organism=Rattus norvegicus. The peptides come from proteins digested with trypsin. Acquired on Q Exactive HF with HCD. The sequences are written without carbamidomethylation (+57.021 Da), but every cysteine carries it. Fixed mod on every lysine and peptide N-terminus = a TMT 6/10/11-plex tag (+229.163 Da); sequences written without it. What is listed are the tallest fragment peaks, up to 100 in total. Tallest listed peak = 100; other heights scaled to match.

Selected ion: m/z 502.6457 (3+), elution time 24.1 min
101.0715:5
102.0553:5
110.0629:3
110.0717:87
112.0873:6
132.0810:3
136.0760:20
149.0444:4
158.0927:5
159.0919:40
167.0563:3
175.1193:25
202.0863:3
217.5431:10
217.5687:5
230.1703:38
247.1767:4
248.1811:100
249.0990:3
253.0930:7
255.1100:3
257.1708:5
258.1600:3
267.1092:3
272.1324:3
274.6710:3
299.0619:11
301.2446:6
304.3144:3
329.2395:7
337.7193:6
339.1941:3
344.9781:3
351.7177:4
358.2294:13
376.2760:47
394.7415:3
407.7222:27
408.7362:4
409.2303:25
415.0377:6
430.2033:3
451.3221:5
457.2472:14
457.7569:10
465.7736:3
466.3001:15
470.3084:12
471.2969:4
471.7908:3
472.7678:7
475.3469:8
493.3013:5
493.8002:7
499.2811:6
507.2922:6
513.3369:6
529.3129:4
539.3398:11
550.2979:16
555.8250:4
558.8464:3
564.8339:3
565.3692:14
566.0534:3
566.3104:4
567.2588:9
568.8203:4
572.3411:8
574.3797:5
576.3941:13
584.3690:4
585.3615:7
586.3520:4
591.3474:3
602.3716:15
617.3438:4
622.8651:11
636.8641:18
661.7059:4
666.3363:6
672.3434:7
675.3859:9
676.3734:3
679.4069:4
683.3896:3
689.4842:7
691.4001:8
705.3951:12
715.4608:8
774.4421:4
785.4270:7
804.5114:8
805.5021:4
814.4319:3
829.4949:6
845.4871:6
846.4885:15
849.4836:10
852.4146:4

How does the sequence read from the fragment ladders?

The precursor ion at m/z 502.6457 carries charge 3+, so its neutral mass is 1504.915 Da.

y ladder, read from the C-terminal end, beginning with water plus a proton (19.018):
y1 376.2760: +357.2582 = K(+229.16)
y2 475.3469: +99.0709 = V
y3 576.3941: +101.0472 = T
y4 689.4842: +113.0901 = L/I
y5 804.5114: +115.0272 = D
Delta (MH+ - last y): 701.41 = a stretch that the mass alone does not identify

b-ion series, N-terminus onward, starting at 1.007 (a proton):
b1 329.2395: +328.2322 = V with the terminal +229.16
b2 466.3001: +137.0606 = H
b3 565.3692: +99.0691 = V

Across the two ladders, b 565.3692 to the complement of y 804.5114: 137.05 = H

Peptide match VHVHDLTVK; calc. mass 1504.913 Da. Telling L from I takes more than these masses.

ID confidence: secure, 99%
Peaks accounted for: 110.0717 is H immonium; 230.1703 is tag ion; 301.2446 is a1; 329.2395 is b1; 351.7177 is b4++; 376.2760 is y1; 409.2303 is b5++; 465.7736 is b6++; 466.3001 is b2; 475.3469 is y2; 507.2922 is b7-H2O++; 565.3692 is b3; 576.3941 is y3; 689.4842 is y4; 804.5114 is y5